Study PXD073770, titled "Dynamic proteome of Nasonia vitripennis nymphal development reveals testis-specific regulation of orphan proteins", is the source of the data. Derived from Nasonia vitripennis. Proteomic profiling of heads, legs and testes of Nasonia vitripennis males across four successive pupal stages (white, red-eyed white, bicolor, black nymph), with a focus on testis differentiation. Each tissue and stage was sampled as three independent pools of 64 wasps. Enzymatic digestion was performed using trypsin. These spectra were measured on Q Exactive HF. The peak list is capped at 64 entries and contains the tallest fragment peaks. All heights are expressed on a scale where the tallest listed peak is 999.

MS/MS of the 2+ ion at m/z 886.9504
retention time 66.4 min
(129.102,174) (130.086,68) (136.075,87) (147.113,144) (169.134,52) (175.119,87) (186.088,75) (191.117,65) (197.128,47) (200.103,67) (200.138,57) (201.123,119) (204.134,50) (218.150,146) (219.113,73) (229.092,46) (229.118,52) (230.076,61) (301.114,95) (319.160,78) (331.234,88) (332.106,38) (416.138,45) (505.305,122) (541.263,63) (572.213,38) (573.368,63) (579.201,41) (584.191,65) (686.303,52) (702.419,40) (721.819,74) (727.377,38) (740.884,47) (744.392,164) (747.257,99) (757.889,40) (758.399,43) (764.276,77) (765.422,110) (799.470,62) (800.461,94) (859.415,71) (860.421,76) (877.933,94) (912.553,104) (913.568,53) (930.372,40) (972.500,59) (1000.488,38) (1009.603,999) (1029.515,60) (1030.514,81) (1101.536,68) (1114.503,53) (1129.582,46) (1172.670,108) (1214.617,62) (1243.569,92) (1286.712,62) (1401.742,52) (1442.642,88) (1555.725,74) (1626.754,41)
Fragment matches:
136.075,imm(Y)
175.119,y1
186.088,b2
201.123,VT internal
229.118,EV internal
230.076,DN internal
301.114,b3
416.138,DADN internal
505.305,y9++
573.368,y5
584.191,b6-NH3
702.419,y6
747.257,b7-NH3
764.276,b7
877.933,p-H2O++
912.553,y8
1009.603,y9
1172.670,y10
1286.712,y11
1401.742,y12
Candidates:
  GQDADNYPPLEVTVVR (prob. 90%)
Modifications: none
Calculated mass: 1771.8741 Da
Mass error: +6.9 ppm
Backbone bonds with an ion: 10 of 15
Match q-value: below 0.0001
Protein match: Protein-serine/threonine kinase (100122108, A0A7M7GDV0)
Protein's organism: Nasonia vitripennis
Measured neutral mass: 1771.886 Da
Order not shown by the fragments: G1-Q2, P9-L10, V12-V15